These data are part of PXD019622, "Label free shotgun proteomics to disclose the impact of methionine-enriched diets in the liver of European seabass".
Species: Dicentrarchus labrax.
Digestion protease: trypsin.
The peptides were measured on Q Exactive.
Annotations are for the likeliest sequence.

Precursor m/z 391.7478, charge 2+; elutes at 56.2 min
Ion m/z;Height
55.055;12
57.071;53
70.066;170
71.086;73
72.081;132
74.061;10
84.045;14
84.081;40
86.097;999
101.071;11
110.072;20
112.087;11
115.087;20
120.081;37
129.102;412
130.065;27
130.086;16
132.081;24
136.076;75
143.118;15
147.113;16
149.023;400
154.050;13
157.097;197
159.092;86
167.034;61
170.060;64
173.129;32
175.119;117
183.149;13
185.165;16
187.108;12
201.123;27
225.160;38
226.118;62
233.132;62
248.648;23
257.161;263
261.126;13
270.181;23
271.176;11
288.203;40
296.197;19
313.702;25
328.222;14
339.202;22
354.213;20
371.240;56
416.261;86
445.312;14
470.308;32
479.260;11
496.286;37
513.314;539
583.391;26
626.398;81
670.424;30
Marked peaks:
175.119	y1
288.203	y2
416.261	y3
513.314	y4
257.161	y4 2+
626.398	y5
313.702	y5 2+
157.097	b2
270.181	b3
271.176	y2-NH3
496.286	y4-NH3
248.648	y4-NH3 2+
129.102	a2
226.118	internal PQ
339.202	internal LPQ
70.066	imm P
72.081	imm V
84.045	imm Q-NH3
86.097	imm L/I
101.071	imm Q
112.087	imm R-NH3
Top hit: GVLPQLR 0.95
Mods: none | Elemental formula: C35H63N11O9 | Explained intensity: 69% | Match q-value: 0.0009 | Measured neutral mass: 781.481 Da | Residues the ladder does not order: G1-V2
Probable co-eluting peptide: LSIVPVR (2+, m/z 392.26): b2 201.123, y3 371.240, y4 470.308, y5 583.391, y6 670.424